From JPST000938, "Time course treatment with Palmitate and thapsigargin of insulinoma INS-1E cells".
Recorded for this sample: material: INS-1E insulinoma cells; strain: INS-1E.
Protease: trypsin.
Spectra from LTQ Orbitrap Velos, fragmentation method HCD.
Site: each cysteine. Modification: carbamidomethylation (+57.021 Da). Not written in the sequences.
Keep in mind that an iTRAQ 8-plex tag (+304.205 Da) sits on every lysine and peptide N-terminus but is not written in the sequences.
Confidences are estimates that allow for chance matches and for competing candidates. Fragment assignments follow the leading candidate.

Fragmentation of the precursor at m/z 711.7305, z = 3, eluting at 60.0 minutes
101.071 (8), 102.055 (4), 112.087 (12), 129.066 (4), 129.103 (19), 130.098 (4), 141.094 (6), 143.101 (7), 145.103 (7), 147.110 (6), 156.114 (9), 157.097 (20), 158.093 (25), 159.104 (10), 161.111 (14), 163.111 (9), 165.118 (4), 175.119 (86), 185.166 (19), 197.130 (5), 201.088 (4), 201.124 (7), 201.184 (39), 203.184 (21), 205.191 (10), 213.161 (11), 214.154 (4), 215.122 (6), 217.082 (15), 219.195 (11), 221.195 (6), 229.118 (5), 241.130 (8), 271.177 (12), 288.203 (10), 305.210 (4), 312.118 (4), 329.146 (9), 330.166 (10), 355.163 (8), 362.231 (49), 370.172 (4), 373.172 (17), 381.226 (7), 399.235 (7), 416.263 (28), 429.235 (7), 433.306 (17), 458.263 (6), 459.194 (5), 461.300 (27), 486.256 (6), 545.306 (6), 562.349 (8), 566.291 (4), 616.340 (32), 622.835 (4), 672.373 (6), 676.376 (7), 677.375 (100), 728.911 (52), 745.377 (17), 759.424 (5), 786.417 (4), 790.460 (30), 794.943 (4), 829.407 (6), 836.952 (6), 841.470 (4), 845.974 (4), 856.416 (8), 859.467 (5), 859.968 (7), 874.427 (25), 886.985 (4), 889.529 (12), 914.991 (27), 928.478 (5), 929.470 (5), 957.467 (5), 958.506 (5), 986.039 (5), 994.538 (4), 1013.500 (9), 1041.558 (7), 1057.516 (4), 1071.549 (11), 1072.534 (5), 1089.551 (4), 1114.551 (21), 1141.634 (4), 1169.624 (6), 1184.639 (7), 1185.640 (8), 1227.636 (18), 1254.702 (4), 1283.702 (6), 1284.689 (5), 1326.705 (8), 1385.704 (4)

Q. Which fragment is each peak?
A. {"175.119": "y1", "288.203": "y2", "416.263": "y3", "545.306": "y4", "616.340": "y5", "745.377": "y6", "874.427": "y7", "566.291": "y9++", "622.835": "y10++", "672.373": "y11++", "728.911": "y12++", "786.417": "y13++", "836.952": "y14++", "362.231": "b1", "461.300": "b2", "562.349": "b3", "677.375": "b4", "790.460": "b5", "889.529": "b6", "759.424": "b11++", "794.943": "b12++", "859.467": "b13++", "158.093": "y1-NH3", "271.177": "y2-NH3", "399.235": "y3-NH3", "856.416": "y7-H2O", "1013.500": "y8-NH3", "1114.551": "y9-NH3", "1227.636": "y10-NH3", "1326.705": "y11-NH3", "914.991": "b14-NH3++", "433.306": "a2", "185.166": "int IV-CO", "201.088": "int EA", "201.124": "int VT", "213.161": "int IV", "217.082": "int TD", "229.118": "int DI", "329.146": "int AEQ", "330.166": "int TDI", "429.235": "int VTDI", "101.071": "imm(Q)", "102.055": "imm(E)", "112.087": "imm(R-NH3)", "305.210": "tag ion", "859.968": "b13++ iso1"}

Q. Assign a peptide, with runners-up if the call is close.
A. {"GVTDIVITREEAEQIR": "very high, 99%"}